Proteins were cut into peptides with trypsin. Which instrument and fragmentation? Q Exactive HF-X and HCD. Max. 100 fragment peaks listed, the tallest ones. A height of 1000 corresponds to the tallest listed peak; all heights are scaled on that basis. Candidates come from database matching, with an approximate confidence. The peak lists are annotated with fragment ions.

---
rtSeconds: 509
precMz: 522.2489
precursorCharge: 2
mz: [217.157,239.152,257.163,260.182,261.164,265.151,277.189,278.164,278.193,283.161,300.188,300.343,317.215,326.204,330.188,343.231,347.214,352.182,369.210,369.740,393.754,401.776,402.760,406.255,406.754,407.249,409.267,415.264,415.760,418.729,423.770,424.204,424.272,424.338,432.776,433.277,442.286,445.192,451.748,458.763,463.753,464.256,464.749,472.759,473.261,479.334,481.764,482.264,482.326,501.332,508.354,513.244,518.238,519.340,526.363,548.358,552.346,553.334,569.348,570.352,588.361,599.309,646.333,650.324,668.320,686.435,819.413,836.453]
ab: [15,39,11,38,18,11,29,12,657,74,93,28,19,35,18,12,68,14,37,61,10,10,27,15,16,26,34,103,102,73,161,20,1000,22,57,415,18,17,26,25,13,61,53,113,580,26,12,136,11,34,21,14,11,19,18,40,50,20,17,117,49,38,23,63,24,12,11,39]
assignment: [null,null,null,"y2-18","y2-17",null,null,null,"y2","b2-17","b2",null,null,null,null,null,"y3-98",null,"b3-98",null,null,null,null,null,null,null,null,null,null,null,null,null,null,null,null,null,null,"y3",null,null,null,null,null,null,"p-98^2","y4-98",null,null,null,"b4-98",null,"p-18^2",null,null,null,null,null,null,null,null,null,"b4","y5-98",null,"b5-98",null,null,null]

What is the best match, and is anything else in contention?
HR(+6)S(ph)K(+4)S(ph)PR(+6)
Certainty: confident, 99%
Other contenders: none close

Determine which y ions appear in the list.
y2 and y3.

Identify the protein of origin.
Pre-mRNA-splicing factor 38A (PRPF38A, Q8NAV1), residues 258 to 264.